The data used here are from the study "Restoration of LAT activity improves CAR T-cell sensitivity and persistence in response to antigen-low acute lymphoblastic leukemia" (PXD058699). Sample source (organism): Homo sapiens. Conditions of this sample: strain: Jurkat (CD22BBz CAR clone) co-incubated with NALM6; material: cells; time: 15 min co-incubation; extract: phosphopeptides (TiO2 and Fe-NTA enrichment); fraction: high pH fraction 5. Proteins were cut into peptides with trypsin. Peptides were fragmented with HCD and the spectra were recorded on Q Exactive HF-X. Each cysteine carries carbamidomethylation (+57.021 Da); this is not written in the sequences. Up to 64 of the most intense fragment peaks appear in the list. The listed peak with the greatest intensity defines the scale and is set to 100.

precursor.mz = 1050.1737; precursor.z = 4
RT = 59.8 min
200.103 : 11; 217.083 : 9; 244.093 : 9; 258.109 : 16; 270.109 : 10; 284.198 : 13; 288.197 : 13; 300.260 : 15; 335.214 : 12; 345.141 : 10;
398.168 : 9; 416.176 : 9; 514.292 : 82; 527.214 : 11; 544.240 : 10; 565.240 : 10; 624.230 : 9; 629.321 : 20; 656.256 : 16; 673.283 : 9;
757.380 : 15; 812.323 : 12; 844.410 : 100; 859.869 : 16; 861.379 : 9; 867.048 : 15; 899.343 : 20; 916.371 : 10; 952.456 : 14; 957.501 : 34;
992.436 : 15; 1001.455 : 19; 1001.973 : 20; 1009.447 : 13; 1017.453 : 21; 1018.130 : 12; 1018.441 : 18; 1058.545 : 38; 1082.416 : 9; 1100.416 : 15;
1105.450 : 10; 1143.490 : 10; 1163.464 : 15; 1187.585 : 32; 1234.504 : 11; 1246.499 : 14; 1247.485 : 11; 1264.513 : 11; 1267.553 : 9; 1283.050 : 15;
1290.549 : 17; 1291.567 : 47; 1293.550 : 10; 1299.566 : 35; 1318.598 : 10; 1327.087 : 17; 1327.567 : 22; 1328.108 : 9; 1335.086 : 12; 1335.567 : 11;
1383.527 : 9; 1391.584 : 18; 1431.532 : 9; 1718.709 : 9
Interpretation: QASEQENEDS(ph)MAEAPESNHPEDQETM(ox)ETISQDPEHK(+4) [0.70]; or QASEQENEDS(ph)M(ox)AEAPESNHPEDQETMETISQDPEHK(+4) [0.25]
Source protein: tRNA (adenine(58)-N(1))-methyltransferase non-catalytic subunit TRM6 (TRMT6, Q9UJA5); Location: 296-331; Protein's organism: Homo sapiens
Assigned peaks for the leading candidate: b2 at 200.103, SE internal at 217.083, EN internal at 244.093, EQ internal at 258.109, b3-NH3 at 270.109, y2 at 288.197, SEQ internal at 345.141, b4-H2O at 398.168, b4 at 416.176, y4 at 514.292, b5-NH3 at 527.214, b5 at 544.240, PESNH internal at 565.240, y5 at 629.321, b6-NH3 at 656.256, b6 at 673.283, y6 at 757.380, y7 at 844.410, b8-NH3 at 899.343, b8 at 916.371, y8 at 957.501, y17²⁺ at 1017.453, y9 at 1058.545, b10-H3PO4 at 1100.416, y10 at 1187.585, y22-H2O²⁺ at 1290.549, y22²⁺ at 1299.566, y23²⁺ at 1335.086, b13-H3PO4 at 1431.532